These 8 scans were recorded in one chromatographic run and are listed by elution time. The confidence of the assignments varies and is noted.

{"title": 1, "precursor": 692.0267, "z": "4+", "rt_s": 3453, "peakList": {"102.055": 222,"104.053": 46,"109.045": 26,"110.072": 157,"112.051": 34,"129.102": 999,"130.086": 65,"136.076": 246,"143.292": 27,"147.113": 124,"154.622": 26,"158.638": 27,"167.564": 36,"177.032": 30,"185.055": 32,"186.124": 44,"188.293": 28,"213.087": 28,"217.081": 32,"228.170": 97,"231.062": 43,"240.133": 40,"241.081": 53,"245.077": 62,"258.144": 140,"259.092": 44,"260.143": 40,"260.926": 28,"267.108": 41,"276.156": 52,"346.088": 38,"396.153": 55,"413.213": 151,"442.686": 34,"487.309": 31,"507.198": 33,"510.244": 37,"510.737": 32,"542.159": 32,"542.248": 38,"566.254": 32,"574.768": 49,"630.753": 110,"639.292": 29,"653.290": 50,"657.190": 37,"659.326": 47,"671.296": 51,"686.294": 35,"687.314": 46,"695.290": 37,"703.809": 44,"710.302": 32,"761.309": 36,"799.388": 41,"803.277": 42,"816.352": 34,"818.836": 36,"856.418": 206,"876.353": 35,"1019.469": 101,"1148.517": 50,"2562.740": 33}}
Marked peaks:
mz,ion
258.144,b(2)+ +KE
566.254,b(10)++
630.753,b(11)++ +E
695.290,b(12)++ +E
240.133,b(2)-H2O+
686.294,b(12)-H2O++
102.055,imm E
136.076,imm Y
Proposed peptide: KEEDTAQAEEEEPFQ(+0.98)DGTYDC(+57.02)SVS
Probability correct: 0.25
Next best: KEEDTAQAEEEEPFQDGTYDC(+57.02)SVS picked at isotope +1 - 0.10; something unlisted - 0.65

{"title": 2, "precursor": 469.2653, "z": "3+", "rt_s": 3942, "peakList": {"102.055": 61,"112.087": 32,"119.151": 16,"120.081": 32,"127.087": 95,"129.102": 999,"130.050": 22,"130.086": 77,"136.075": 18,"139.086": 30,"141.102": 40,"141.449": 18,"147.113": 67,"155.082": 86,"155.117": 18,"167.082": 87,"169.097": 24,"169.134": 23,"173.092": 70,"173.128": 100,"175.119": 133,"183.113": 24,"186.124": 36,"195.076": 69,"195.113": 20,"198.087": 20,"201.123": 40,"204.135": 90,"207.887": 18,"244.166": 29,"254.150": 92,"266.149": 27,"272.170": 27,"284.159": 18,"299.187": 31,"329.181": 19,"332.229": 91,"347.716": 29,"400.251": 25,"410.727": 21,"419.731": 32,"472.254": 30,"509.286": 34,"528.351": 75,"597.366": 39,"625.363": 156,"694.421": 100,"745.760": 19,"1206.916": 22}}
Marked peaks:
mz,ion
147.113,y(1)+ +K
204.135,y(2)+ +G
332.229,y(3)+ +K
528.351,y(5)+ +PV
129.102,y(1)-H2O+
130.086,y(1)-NH3+
186.124,y(2)-H2O+
597.366,y(6)-H2O+
299.187,y(6)-H2O++
694.421,y(7)-H2O+
347.716,y(7)-H2O++
Proposed peptide: LKAT(+79.97)VTPSPVKGK
Probability correct: 0.80
Next best: something unlisted - 0.20

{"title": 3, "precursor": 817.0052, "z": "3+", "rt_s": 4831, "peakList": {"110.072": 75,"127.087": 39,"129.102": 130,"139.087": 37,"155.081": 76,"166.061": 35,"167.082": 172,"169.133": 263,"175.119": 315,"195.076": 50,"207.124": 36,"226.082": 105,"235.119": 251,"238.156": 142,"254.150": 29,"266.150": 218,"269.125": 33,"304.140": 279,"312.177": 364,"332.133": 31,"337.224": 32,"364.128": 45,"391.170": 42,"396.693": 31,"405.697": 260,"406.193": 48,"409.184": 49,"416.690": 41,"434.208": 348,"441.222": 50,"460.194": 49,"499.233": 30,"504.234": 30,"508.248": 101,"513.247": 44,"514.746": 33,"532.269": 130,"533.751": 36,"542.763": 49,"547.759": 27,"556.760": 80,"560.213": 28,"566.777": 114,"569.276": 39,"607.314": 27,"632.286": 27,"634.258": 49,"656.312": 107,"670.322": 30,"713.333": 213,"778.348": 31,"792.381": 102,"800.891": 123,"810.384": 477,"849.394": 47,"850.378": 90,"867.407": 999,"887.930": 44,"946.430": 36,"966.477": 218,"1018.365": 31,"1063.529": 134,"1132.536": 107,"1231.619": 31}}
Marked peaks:
mz,ion
175.119,y(1)+ +R
312.177,y(2)+ +H
441.222,y(3)+ +E
569.276,y(4)+ +Q
656.312,y(5)+ +S
713.333,y(6)+ +G
810.384,y(7)+ +P
405.697,y(7)++
867.407,y(8)+ +G
434.208,y(8)++
966.477,y(9)+ +V
1063.529,y(10)+ +P
532.269,y(10)++
1018.365,b(10)+
560.213,b(11)++ +T
792.381,y(7)-H2O+
396.693,y(7)-H2O++
849.394,y(8)-H2O+
850.378,y(8)-NH3+
566.777,y(11)-H3PO4++
1231.619,y(12)-H3PO4+
800.891,y(16)-H3PO4++
887.930,y(18)-H3PO4++
127.087,PG-CO internal
155.081,PG internal
207.124,PH-CO internal
235.119,PH internal
254.150,PVG internal
269.125,PGN internal
364.128,VS(+79.97)P internal
409.184,PHSS internal
110.072,imm H
Proposed peptide: SSS(+79.97)PHSSPGNTVS(+79.97)PVGPGSQEHR picked at isotope +1
Probability correct: 0.65
Next best: SS(+79.97)SPHSSPGNTVS(+79.97)PVGPGSQEHR picked at isotope +1 - 0.20; S(+79.97)SSPHSSPGNTVS(+79.97)PVGPGSQEHR picked at isotope +1 - 0.05

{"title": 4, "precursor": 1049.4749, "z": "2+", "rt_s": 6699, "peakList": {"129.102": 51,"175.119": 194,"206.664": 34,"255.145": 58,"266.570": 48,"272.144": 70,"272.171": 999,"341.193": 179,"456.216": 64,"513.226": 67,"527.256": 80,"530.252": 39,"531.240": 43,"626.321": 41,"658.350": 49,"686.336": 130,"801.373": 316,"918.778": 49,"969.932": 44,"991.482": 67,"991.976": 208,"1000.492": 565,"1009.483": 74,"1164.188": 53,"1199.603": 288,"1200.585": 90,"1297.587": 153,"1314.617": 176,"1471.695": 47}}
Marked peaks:
mz,ion
175.119,y(1)+ +R
272.171,y(2)+ +P
1297.587,y(12)+
530.252,b(5)+
686.336,b(7)+ +GV
801.373,b(8)+ +N(+0.98)
255.145,y(2)-NH3+
341.193,y(3)-H2O+
456.216,y(4)-H2O+
527.256,y(5)-H2O+
626.321,y(6)-H2O+
1199.603,y(12)-H3PO4+
1314.617,y(13)-H3PO4+
513.226,b(5)-NH3+
658.350,a(7)+
1000.492,precursor-H3PO4++
Proposed peptide: KGTENGVN(+0.98)GT(+79.97)LTSNVADSPR
Probability correct: 0.50
Next best: KGTENGVNGTLTSNVADS(+79.97)PR picked at isotope +1 - 0.30; something unlisted - 0.20

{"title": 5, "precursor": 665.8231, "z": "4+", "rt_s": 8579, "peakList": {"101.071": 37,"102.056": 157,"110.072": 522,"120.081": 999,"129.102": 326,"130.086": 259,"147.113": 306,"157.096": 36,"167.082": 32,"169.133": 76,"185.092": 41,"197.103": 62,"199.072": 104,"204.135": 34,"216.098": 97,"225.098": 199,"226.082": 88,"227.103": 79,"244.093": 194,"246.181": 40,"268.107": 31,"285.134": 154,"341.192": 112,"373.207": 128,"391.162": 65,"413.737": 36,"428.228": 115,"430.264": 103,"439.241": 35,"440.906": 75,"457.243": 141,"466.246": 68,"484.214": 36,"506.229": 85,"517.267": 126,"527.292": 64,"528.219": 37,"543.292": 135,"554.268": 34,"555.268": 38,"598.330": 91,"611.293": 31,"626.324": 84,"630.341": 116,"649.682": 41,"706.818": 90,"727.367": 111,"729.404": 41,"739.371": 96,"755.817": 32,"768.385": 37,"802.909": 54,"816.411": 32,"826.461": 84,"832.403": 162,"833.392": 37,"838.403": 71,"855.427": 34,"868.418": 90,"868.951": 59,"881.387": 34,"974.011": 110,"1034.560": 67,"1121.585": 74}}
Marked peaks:
mz,ion
147.113,y(1)+ +K
373.207,y(3)+ +PE
517.267,y(5)+ +GS
630.341,y(6)+ +L
729.404,y(7)+ +V
826.461,y(8)+ +P
413.737,y(8)++
527.292,b(4)+
543.292,b(9)++
881.387,b(15)++
129.102,y(1)-H2O+
130.086,y(1)-NH3+
626.324,b(11)-H3PO4++
739.371,b(13)-H3PO4++
832.403,b(15)-H3PO4++
101.071,imm Q
102.056,imm E
Proposed peptide: RLEQTSVRDPS(+79.97)PEADAPVLGSPEK picked at isotope +2
Probability correct: 0.85
Next best: something unlisted - 0.15

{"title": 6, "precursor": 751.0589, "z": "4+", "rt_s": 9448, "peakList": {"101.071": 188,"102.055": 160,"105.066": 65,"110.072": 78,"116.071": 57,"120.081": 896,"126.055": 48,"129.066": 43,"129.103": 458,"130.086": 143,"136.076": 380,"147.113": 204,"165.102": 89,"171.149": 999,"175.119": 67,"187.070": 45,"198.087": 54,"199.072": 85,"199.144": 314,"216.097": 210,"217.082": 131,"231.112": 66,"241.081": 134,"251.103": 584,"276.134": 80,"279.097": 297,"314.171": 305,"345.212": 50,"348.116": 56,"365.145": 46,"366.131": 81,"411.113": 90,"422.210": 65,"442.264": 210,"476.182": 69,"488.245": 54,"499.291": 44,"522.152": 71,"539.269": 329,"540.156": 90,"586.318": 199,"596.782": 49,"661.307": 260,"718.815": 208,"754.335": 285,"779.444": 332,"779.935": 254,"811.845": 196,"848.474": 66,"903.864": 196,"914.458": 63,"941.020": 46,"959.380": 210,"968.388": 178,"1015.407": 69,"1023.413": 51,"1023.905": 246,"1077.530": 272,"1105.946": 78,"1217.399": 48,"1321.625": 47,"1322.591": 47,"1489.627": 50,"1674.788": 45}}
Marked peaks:
mz,ion
147.113,y(1)+ +K
345.212,y(3)+ +PT
442.264,y(4)+ +P
499.291,y(5)+ +G
586.318,y(6)+ +S
914.458,y(9)+ +GRD
1077.530,y(10)+ +Y
539.269,y(10)++
596.782,y(11)++ +D
661.307,y(12)++ +E
718.815,y(13)++ +D
754.335,y(14)++ +A
811.845,y(15)++ +D
199.144,b(2)+ +VV
314.171,b(3)+ +D
129.103,y(1)-H2O+
130.086,y(1)-NH3+
116.071,y(2)-NH3++
903.864,y(17)-H3PO4++
968.388,y(18)-H3PO4++
1105.946,y(20)-H3PO4++
171.149,a(2)+
187.070,DA internal
198.087,SQ-H2O internal
216.097,SQ internal
251.103,YS internal
276.134,QF internal
279.097,DY internal
348.116,DYS-H2O internal
366.131,DYS internal
101.071,imm Q
102.055,imm E
120.081,imm F
136.076,imm Y
Proposed peptide: VVDYSQFQES(+79.97)DDADEDYGRDSGPPTK picked at isotope +1
Probability correct: 0.98

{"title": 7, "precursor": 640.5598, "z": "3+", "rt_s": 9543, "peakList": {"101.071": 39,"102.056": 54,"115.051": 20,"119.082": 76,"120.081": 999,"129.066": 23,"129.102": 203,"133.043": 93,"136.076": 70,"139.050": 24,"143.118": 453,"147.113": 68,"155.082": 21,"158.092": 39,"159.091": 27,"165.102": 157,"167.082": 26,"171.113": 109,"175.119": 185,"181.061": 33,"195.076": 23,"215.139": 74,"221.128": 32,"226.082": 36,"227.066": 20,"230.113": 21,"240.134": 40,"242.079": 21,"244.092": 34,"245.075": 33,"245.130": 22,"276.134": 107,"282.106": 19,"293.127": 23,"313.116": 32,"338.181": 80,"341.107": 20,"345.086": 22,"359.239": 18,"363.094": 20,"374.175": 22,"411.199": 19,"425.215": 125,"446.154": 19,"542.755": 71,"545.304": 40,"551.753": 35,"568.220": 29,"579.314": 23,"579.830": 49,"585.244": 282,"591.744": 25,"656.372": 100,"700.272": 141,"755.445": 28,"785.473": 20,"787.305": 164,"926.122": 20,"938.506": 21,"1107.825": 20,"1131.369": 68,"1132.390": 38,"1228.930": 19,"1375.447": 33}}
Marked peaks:
mz,ion
175.119,y(1)+ +R
338.181,y(2)+ +Y
425.215,y(3)+ +S
585.244,y(4)+ +C(+57.02)
293.127,y(4)++
700.272,y(5)+ +D
787.305,y(6)+ +S
171.113,b(2)+ +GL
158.092,y(1)-NH3+
568.220,y(4)-NH3+
1375.447,y(11)-H3PO4+
143.118,a(2)+
227.066,DE-H2O internal
244.092,QD internal
245.075,DE internal
276.134,FQ internal
345.086,C(+57.02)SD-H2O internal
363.094,C(+57.02)SD internal
101.071,imm Q
102.056,imm E
120.081,imm F
133.043,imm C(cam)
136.076,imm Y
Proposed peptide: GLFQDEDS(+79.97)C(+57.02)SDC(+57.02)SYR picked at isotope +1
Probability correct: 0.98

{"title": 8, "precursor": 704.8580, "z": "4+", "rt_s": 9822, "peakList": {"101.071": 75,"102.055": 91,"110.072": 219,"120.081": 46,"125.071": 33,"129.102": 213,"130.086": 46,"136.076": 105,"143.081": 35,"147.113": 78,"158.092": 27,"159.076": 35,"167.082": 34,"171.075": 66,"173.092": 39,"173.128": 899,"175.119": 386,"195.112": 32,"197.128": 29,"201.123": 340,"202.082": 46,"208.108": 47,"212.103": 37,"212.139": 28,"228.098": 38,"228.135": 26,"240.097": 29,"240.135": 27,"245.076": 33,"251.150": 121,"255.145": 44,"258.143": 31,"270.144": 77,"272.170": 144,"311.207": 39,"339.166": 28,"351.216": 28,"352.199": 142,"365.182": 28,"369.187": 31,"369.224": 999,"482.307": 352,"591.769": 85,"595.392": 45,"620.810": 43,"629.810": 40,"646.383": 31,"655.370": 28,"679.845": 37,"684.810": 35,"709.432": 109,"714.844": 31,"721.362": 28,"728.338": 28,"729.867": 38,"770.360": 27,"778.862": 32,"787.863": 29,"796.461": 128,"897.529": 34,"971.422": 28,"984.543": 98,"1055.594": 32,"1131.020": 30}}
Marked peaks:
mz,ion
175.119,y(1)+ +R
272.170,y(2)+ +P
369.224,y(3)+ +P
482.307,y(4)+ +I
595.392,y(5)+ +I
709.432,y(6)+ +N
796.461,y(7)+ +S
984.543,y(9)+ +ST
1055.594,y(10)+ +A
201.123,b(2)+ +TV
787.863,b(16)++
158.092,y(1)-NH3+
255.145,y(2)-NH3+
351.216,y(3)-H2O+
352.199,y(3)-NH3+
270.144,b(3)-H2O+
728.338,b(15)-H2O++
778.862,b(16)-H2O++
173.128,a(2)+
143.081,AA internal
159.076,SA internal
173.092,AT internal
195.112,PP internal
202.082,SN internal
228.135,NI internal
240.135,VSA-H2O internal
258.143,VSA internal
Proposed peptide: TVSS(+79.97)PPTSPRPGSAATVSASTSNIIPPR picked at isotope +1
Probability correct: 0.35
Next best: TVS(+79.97)SPPTSPRPGSAATVSASTSNIIPPR picked at isotope +1 - 0.20; TVSSPPTS(+79.97)PRPGSAATVSASTSNIIPPR picked at isotope +1 - 0.15; TVSSPPTSPRPGS(+79.97)AATVSASTSNIIPPR picked at isotope +1 - 0.10; something unlisted - 0.20

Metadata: The specimen is from Homo sapiens. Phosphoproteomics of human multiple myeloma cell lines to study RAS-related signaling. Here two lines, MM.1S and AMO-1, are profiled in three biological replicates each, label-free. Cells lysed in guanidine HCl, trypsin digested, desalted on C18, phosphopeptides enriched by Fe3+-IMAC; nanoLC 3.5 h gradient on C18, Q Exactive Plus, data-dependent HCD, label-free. Conditions of this sample: health: multiple myeloma; strain: MM.1S; extract: phosphopeptide enrichment (Fe3+-IMAC). The digestion used trypsin. Fragmentation: HCD; instrument: Q Exactive Plus.